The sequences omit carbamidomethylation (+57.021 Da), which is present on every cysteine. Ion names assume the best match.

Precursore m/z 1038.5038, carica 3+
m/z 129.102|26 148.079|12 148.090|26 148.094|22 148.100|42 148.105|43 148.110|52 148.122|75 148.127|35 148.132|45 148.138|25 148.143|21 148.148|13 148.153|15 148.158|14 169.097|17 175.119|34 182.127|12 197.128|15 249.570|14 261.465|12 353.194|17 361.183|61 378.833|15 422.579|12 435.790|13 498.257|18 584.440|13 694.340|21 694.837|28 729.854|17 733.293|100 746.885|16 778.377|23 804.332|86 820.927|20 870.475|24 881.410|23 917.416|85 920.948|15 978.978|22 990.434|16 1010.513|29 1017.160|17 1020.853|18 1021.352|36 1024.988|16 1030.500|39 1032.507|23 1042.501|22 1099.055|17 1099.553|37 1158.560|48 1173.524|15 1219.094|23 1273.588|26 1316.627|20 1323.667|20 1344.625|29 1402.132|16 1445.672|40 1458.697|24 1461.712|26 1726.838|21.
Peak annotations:
y1 +R 175.119
y3 +GE 361.183
y6 +PCD 733.293
y7 +A 804.332
y8 +L 917.416
y9 +L 1030.500
y10 +Q 1158.560
y11 +D 1273.588
y12 +A 1344.625
y13 +T 1445.672
y16 +API 1726.838
b11^2+ 694.340
b12 +A 1458.697
b12^2+ 729.854
b13^2+ +P 778.377
b18^2+ 1042.501
b19^2+ +L 1099.055
b3-18 353.194
b11-64 1323.667
precursor-18^3+ 1032.507
AP internal 169.097
PITAD internal 498.257
b11^2+ 13C 694.837
b19^2+ 13C 1099.553
Best match: KNQLEVM(ox)REQDAPITADQLLAPCDGER - very strong
Calculated monoisotopic mass: 3112.4917 Da
Precursor mass error: -0.7 ppm
Cleavages seen: 13 of 26
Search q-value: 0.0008
Protein match: Malate synthase A (aceB, P08997)
Location: 387-413
Species: Escherichia coli
Observed mass: 3112.490 Da

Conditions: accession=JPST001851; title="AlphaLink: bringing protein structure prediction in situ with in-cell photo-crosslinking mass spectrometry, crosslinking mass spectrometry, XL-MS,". Material from Escherichia coli was analysed. Photo-leucine labelled E. coli UV-crosslinked in cells; membrane enrichment, SDS-PAGE in-gel trypsin digestion, SCX then SEC fractionation; C18 nanoLC on Orbitrap Fusion Lumos, DDA, decision-tree HCD, Orbitrap MS2. Sample details: run type: fraction series; strain: K12; material: cells; treatment: photo-leucine labelling and in-cell UV crosslinking; dose: 0.75 mM photo-leucine; time: 22 h growth; medium: M9 minimal medium with 0.2% glucose; extract: membrane fraction, crosslinked peptides enriched by SCX and SEC; fraction: SCX20_SEC6. Peptides were produced with trypsin as the protease. Instrument: Orbitrap Fusion Lumos.